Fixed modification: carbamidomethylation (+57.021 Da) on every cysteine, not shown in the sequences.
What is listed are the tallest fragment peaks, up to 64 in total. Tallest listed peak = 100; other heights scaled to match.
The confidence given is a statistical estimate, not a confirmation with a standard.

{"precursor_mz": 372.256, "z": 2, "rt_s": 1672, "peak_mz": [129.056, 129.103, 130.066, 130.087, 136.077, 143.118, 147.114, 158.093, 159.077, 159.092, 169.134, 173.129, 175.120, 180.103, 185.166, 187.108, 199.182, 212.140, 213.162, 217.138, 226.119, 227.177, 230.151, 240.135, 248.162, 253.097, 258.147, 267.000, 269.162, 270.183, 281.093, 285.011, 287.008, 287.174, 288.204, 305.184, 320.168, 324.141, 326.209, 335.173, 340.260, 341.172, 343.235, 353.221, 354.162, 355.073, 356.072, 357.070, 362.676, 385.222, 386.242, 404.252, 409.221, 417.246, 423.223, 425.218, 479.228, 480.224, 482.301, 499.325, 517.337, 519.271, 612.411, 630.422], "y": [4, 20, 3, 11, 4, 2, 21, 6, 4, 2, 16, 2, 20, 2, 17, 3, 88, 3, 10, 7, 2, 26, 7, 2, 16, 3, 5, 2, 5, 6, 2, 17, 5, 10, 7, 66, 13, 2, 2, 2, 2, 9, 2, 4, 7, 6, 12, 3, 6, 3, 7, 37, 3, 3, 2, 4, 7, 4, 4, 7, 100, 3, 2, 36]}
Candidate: IILVGTK 0.50; ILLVGTK 0.50
These differ only by I and L, which have the same mass.
Ions assigned for the first candidate: 147.11: y1, 248.16: y2, 305.18: y3, 404.25: y4, 517.34: y5, 630.42: y6, 227.18: b2, 340.26: b3, 129.10: y1-H2O, 130.09: y1-NH3, 230.15: y2-H2O, 287.17: y3-H2O, 386.24: y4-H2O, 499.33: y5-H2O, 612.41: y6-H2O, 199.18: a2, 159.08: internal-GT, 185.17: internal-LV-CO, 213.16: internal-LV, 240.14: internal-VGT-H2O, 258.15: internal-VGT, 270.18: internal-LVG

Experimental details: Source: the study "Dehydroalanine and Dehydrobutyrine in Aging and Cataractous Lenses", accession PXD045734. Derived from Homo sapiens. Lens regions homogenized and split into water-soluble, urea-soluble and urea-insoluble fractions; reduced, alkylated, trypsin-digested, STAGE-tip cleaned; nanoLC C18 90-min gradient, Q Exactive Plus, data-dependent HCD MS/MS. The sample: material: lens fiber cells; extract: urea-insoluble fraction. Proteolytic enzyme: trypsin. Precursor fragmentation: HCD.